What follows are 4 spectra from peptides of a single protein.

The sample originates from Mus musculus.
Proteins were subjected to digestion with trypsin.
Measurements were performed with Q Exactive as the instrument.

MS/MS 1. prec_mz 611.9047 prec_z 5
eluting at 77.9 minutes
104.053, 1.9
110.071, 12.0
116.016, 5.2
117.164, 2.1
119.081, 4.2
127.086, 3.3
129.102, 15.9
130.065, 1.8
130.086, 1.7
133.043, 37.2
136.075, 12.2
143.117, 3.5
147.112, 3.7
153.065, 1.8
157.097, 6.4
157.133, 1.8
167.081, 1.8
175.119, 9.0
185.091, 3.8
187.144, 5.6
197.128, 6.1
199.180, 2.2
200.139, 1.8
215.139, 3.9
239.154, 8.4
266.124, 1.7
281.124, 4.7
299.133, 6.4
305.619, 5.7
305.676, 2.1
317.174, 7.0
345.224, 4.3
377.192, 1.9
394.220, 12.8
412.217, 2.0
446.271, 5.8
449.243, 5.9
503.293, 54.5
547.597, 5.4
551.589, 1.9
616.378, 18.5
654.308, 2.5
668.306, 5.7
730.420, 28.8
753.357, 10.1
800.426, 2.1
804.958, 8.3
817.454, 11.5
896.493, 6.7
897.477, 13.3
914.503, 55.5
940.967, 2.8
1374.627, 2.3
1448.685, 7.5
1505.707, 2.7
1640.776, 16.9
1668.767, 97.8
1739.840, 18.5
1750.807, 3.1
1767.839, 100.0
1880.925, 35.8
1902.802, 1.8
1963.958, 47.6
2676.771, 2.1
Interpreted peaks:
  175.119 y1 +R
  345.224 y3 +GL
  446.271 y4 +T
  503.293 y5 +G
  616.378 y6 +L
  730.420 y7 +N
  817.454 y8 +S
  914.503 y9 +P
  200.139 b2 +KA
  394.220 b4 +GH
  668.306 b11^2
  1448.685 b12 +L
  1505.707 b13 +G
  753.357 b13^2
  1668.767 b14 +Y
  1767.839 b15 +V
  1880.925 b16 +L
  940.967 b16^2
  800.426 y8-NH3
  896.493 y9-H2O
  897.477 y9-NH3
  449.243 y9-NH3^2
  377.192 b4-NH3
  1750.807 b15-NH3
  1963.958 b17-H2O
  1640.776 a14
  1739.840 a15
  157.097 internal PS-CO
  167.081 internal PS-H2O
  185.091 internal PS
  187.144 internal LT-CO
  197.128 internal LT-H2O
  215.139 internal LT
  266.124 internal AGH
  281.124 internal PSN-H2O
  299.133 internal PSN
  412.217 internal PSNL
  104.053 M immonium
  110.071 H immonium
  133.043 C(cam) immonium
  136.075 Y immonium
Call: KAGHPFMWNEHLGYVLTC(+57.02)PSNLGTGLR
Est. probability: 99%
Alternative assignments: -

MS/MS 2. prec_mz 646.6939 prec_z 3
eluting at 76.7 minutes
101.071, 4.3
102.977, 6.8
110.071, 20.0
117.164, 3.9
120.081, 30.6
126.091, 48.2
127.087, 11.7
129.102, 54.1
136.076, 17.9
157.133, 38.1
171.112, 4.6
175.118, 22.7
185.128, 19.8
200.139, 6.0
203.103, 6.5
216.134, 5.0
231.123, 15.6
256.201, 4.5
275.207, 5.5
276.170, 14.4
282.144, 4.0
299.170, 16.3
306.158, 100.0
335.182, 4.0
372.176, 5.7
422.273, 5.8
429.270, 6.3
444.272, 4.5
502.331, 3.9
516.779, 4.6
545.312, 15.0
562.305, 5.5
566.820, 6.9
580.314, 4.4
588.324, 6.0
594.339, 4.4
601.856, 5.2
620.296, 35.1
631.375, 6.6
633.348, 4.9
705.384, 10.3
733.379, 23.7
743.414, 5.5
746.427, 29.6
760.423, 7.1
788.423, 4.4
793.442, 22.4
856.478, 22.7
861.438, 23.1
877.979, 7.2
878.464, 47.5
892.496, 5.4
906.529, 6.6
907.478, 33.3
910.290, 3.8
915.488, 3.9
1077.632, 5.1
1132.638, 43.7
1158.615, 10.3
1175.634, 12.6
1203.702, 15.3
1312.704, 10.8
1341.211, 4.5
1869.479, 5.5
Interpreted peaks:
  175.118 y1 +R
  276.170 y2 +T
  502.331 y4 +IL
  631.375 y5 +E
  760.423 y6 +E
  907.478 y7 +F
  1132.638 y9 +PK
  566.820 y9^2
  185.128 b2 +LA
  299.170 b3 +N
  282.144 b3-NH3
  157.133 a2
  372.176 internal EEI
  110.071 H immonium
  120.081 F immonium
  126.091 K(ac)-NH3 immonium
Call: LANLSK(+42.01)HPKFEEILTR
Est. probability: 98%
Alternative assignments: -

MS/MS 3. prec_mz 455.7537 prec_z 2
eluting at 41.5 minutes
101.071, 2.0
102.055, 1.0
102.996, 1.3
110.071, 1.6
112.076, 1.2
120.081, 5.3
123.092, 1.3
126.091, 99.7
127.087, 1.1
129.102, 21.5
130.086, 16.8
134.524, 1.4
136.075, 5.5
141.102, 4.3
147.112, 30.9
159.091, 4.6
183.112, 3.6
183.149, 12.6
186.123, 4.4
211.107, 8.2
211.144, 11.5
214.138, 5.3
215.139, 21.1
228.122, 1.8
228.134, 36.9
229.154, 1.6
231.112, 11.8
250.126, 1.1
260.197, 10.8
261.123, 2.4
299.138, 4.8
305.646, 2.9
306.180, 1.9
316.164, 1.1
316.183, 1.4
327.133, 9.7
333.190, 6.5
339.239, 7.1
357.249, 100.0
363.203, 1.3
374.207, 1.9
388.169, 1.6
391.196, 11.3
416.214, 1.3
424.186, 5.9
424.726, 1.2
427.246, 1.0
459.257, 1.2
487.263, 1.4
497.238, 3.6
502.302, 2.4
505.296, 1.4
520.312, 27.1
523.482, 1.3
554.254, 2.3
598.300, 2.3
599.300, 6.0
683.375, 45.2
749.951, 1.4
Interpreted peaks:
  147.112 y1 +K
  260.197 y2 +L
  357.249 y3 +P
  520.312 y4 +Y
  683.375 y5 +Y
  427.246 y6^2 +K(+42.01)
  228.134 b2 +GK(+42.01)
  391.196 b3 +Y
  554.254 b4 +Y
  129.102 y1-H2O
  130.086 y1-NH3
  339.239 y3-H2O
  502.302 y4-H2O
  211.107 b2-NH3
  363.203 a3
  183.149 internal PL-CO
  211.144 internal PL
  261.123 internal YP
  299.138 internal YY-CO
  327.133 internal YY
  374.207 internal YPL
  424.186 internal YYP
  497.238 internal K(+42.01)YY
  126.091 K(ac)-NH3 immonium
  136.075 Y immonium
Call: GK(+42.01)YYPLK
Est. probability: 99%
Alternative assignments: -

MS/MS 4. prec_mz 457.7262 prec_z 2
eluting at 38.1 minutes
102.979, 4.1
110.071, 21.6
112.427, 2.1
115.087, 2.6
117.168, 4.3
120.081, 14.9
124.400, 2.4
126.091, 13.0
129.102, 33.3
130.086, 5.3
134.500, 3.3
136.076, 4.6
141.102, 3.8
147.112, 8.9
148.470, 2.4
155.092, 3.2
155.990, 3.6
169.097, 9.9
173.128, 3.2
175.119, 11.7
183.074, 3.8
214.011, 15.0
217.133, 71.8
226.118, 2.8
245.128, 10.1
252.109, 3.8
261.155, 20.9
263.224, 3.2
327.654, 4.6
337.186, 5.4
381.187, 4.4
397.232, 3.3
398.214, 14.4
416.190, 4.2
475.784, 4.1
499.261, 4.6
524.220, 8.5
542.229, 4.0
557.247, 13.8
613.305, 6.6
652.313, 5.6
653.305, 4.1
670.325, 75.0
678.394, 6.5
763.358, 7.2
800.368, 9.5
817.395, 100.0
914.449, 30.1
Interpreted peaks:
  147.112 y1 +K
  261.155 y2 +N
  398.214 y3 +H
  499.261 y4 +T
  613.305 y5 +N
  670.325 y6 +G
  817.395 y7 +F
  245.128 b2 +PF
  416.190 b4 +GN
  327.654 b6^2 +TH
  129.102 y1-H2O
  130.086 y1-NH3
  381.187 y3-NH3
  652.313 y6-H2O
  653.305 y6-NH3
  800.368 y7-NH3
  217.133 a2
  914.449 prec
  252.109 internal HN
  110.071 H immonium
  120.081 F immonium
Call: PFGNTHNK
Est. probability: 99%
Alternative assignments: -

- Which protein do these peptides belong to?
  Creatine kinase M-type (Ckm, P07310).

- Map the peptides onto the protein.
  PFGNTHNK (2-9), GKYYPLK (171-177), KAGHPFMWNEHLGYVLTCPSNLGTGLR (266-292), LANLSKHPKFEEILTR (299-314).

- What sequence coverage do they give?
  Together they cover 58 out of 381 residues (15%).